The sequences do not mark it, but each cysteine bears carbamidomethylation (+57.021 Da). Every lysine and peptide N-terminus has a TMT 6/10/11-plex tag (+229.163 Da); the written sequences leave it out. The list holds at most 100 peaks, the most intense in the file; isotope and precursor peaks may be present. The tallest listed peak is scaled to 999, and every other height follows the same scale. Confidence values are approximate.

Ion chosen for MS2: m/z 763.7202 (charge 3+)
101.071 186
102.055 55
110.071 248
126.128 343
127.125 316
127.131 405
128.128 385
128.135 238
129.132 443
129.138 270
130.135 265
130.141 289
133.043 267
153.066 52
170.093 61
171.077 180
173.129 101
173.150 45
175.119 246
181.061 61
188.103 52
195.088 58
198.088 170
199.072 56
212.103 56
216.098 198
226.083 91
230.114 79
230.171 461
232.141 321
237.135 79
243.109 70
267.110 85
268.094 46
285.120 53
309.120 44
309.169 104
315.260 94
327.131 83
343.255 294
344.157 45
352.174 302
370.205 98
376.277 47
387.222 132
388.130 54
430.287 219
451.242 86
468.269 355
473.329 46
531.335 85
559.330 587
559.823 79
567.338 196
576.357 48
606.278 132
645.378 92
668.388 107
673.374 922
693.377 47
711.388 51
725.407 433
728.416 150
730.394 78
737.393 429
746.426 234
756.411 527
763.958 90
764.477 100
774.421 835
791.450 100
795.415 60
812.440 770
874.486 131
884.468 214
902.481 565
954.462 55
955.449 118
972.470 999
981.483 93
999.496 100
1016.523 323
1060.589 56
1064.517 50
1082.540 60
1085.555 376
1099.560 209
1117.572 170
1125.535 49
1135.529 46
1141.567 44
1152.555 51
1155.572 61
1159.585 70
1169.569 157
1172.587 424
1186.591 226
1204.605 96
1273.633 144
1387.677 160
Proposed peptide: LSENTQNTSLCSGTVVHGR
Est. probability: 99%
Next best: nothing close
Formula: C90[13C]4H158N29[15N]O34S; Monoisotopic mass: 2288.1382 Da; Precursor mass error: +0.3 ppm; Backbone bonds with an ion: 17 of 18; Species: Homo sapiens; Measured neutral mass: 2288.139 Da; Residues whose order the peaks leave open: V16-H17
Matched peaks: 101.071 imm(Q), 102.055 imm(E), 110.071 imm(H), 126.128 tag reporter, 127.125 tag reporter, 127.131 tag reporter, 128.128 tag reporter, 128.135 tag reporter, 129.132 tag reporter, 129.138 tag reporter, 130.135 tag reporter, 130.141 tag reporter, 133.043 imm(C(cam)), 175.119 y1, 188.103 int NT-CO, 195.088 int HG, 198.088 int NT-H2O, 212.103 int TQ-H2O, 216.098 int NT, 230.114 int TQ, 230.171 intact tag, 232.141 y2, 237.135 int VH, 243.109 int QN, 315.260 a1, 343.255 b1, 344.157 int NTQ, 352.174 y3-NH3, 430.287 b2, 451.242 y4-NH3, 468.269 y4, 531.335 a3, 559.330 b3, 567.338 y5, 645.378 a4, 668.388 y6, 673.374 b4, 725.407 y7, 746.426 a5, 756.411 b5-H2O, 774.421 b5, 795.415 y8-NH3, 812.440 y8, 874.486 a6, 884.468 b6-H2O, 902.481 b6, 954.462 y9-H2O, 955.449 y9-NH3, 972.470 y9, 999.496 b7-NH3, 1016.523 b7, 1085.555 y10, 1099.560 b8-H2O, 1117.572 b8, 1172.587 y11, 1186.591 b9-H2O, 1204.605 b9, 1273.633 y12, 1387.677 y13

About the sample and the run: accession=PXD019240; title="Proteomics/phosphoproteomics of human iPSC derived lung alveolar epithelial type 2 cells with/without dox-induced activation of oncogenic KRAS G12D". Organism: Homo sapiens. Conditions of this sample: strain: iPSC line with NKX2-1 GFP and SFTPC tdTomato reporters; material: iPSC-derived alveolar epithelial type 2 cells; genotype: doxycycline-inducible KRAS G12D in AAVS1; extract: whole proteome; tmt mix: doxycycline vs vehicle. Proteins were digested with trypsin. Instrument used: Q Exactive HF-X. Note that fragments of known charge are reported as if singly charged.